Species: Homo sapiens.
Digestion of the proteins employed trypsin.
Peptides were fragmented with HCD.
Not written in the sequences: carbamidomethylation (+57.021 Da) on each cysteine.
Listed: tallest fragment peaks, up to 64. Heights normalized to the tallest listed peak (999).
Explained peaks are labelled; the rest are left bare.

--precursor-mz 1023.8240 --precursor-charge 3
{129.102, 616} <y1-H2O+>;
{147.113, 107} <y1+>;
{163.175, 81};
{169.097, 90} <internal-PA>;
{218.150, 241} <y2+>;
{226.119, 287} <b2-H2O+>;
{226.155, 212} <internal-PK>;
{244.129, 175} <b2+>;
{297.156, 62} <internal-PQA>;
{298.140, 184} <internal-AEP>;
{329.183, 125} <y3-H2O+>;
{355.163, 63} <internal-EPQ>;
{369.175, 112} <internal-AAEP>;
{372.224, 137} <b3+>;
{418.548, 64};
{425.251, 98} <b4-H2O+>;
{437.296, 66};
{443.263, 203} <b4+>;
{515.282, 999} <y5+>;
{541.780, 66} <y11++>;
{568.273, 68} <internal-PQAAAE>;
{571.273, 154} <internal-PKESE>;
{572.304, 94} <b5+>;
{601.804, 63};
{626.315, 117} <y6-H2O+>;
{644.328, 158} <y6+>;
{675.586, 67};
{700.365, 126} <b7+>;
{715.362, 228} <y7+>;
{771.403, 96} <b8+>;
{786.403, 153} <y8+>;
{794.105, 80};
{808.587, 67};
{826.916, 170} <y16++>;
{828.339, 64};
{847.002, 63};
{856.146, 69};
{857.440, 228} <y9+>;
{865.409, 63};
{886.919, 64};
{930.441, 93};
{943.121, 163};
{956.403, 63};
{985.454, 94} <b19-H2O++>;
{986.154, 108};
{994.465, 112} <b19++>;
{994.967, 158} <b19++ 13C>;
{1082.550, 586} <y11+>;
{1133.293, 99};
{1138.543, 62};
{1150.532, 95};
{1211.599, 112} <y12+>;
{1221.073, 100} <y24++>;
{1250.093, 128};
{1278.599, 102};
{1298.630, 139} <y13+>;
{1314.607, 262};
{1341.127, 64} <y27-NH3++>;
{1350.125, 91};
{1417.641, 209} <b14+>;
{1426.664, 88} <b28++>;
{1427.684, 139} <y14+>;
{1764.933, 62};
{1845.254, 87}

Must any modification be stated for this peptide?
None to report.

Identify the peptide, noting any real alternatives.
DKKAEGAATEEEGTPKESEPQAAAEPAEAK - 99%

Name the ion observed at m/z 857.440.
m/z 857.440 is identified as y9+, representing the last 9 residues (AAAEPAEAK), charge 1+.